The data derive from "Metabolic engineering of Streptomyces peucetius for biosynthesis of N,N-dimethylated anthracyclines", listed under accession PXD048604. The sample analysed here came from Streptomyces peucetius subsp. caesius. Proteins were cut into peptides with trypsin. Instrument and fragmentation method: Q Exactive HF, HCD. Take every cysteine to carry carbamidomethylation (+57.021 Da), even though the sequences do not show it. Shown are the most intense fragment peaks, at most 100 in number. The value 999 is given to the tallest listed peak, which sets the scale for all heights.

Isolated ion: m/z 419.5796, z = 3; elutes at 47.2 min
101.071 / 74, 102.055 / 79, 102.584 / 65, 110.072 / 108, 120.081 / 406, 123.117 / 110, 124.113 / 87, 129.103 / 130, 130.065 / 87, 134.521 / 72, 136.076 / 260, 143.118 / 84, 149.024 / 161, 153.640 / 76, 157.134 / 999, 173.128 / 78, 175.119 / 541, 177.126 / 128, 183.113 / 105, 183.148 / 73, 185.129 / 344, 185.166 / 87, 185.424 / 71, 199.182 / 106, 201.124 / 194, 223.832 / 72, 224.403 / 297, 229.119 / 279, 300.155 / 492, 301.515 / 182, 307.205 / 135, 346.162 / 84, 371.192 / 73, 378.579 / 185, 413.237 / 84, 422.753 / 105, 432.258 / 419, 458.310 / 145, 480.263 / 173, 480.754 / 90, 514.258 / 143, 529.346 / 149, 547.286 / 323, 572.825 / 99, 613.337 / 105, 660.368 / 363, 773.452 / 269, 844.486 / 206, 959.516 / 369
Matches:
1) IALDALLDKER | 99%
Modifications: none | Theoretical neutral mass: 1255.7136 Da | Cleavages seen: 8 of 10 | Order not shown by the fragments: I1-A2, K9-E10
Fragment ions: 175.119 = y1+ +R | 432.258 = y3+ +KE | 547.286 = y4+ +D | 660.368 = y5+ +L | 773.452 = y6+ +L | 844.486 = y7+ +A | 422.753 = y7++ | 959.516 = y8+ +D | 480.263 = y8++ | 185.129 = b2+ +IA | 413.237 = b4+ +LD | 157.134 = a2+ | 201.124 = internal LD-CO | 229.119 = internal LD | 300.155 = internal ALD | 371.192 = internal ALDA | 102.055 = immonium E